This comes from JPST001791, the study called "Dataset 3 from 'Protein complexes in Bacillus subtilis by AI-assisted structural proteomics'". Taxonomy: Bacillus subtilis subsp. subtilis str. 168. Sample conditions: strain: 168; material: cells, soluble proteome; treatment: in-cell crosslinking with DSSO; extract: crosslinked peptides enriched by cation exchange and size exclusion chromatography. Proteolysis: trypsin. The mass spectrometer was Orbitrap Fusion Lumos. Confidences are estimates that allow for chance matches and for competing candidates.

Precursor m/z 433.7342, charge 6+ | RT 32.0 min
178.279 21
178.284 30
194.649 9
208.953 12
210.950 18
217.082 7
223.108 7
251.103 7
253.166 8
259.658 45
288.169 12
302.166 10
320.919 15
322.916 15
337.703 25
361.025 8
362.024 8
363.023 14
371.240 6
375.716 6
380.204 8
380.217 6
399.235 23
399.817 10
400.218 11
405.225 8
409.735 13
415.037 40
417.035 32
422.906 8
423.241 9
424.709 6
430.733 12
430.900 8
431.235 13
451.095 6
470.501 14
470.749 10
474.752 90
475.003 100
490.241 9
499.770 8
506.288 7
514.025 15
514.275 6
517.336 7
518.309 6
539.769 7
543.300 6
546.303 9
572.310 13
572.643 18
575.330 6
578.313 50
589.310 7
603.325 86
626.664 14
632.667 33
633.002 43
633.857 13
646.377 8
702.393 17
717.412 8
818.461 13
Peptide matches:
- IREFGVYSELHPHTLTAEEIKK (99%)
Elemental formula: C118H185N31O35
Bond coverage: 12 of 21
Fragment matches:
178.279 21 ?
178.284 30 ?
194.649 9 y(3)^2+
208.953 12 ?
210.950 18 ?
217.082 7 ?
223.108 7 ?
251.103 7 ?
253.166 8 b(2)-17
259.658 45 ?
288.169 12 ?
302.166 10 b(5)^2+
320.919 15 ?
322.916 15 ?
337.703 25 ?
361.025 8 ?
362.024 8 ?
363.023 14 ?
371.240 6 a(3)
375.716 6 ?
380.204 8 ?
380.217 6 ?
399.235 23 b(3)
399.817 10 ?
400.218 11 ?
405.225 8 ?
409.735 13 y(7)^2+
415.037 40 ?
417.035 32 ?
422.906 8 y(11)^3+
423.241 9 y(11)^3+ 13C
424.709 6 ?
430.733 12 precursor-18^6+
430.900 8 precursor-17^6+
431.235 13 ?
451.095 6 ?
470.501 14 ?
470.749 10 ?
474.752 90 ?
475.003 100 ?
490.241 9 int. REFG
499.770 8 ?
506.288 7 y(13)^3+
514.025 15 ?
514.275 6 ?
517.336 7 y(4)
518.309 6 a(4)
539.769 7 ?
543.300 6 ?
546.303 9 b(4)
572.310 13 ?
572.643 18 ?
575.330 6 a(5)
578.313 50 y(15)^3+
589.310 7 ?
603.325 86 b(5)
626.664 14 ?
632.667 33 y(16)^3+
633.002 43 y(16)^3+ 13C
633.857 13 y(11)^2+
646.377 8 y(5)
702.393 17 b(6)
717.412 8 y(6)
818.461 13 y(7)